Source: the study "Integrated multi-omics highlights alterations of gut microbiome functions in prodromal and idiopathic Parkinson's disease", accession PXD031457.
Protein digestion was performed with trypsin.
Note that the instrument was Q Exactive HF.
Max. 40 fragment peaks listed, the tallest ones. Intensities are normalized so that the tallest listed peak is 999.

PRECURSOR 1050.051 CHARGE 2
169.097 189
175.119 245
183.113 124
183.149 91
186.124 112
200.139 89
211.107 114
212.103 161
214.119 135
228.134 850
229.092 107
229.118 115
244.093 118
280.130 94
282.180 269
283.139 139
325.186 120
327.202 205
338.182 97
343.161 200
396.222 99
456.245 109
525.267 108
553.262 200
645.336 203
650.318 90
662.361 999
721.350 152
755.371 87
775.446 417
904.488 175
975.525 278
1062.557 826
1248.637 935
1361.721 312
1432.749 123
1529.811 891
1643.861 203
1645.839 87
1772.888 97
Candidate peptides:
  LNVENPALWSAEIPNLYR, 99%
Mods: none; Chemical formula: C96H147N25O28; Matched intensity: 93%; Bonds covered: 14 of 17; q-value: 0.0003
Peaks accounted for:
662.361 y5
1248.637 y10
1529.811 y13
228.134 b2
1062.557 y9
775.446 y6
1361.721 y11
975.525 y8
282.180 int(PAL)
175.119 y1
327.202 b3
645.336 y5-NH3
1643.861 y14
343.161 int(NVE)
553.262 b5-NH3
169.097 int(PA)
904.488 y7
212.103 int(NP)
721.350 b7-NH3
283.139 int(NPA)
214.119 int(NV)
1432.749 y12
325.186 int(IPN)
244.093 int(EN)
229.118 int(VE)
211.107 b2-NH3
186.124 int(NV-CO)
456.245 b4
396.222 int(NPAL)
338.182 y2
1772.888 y15
650.318 b6-NH3
200.139 a2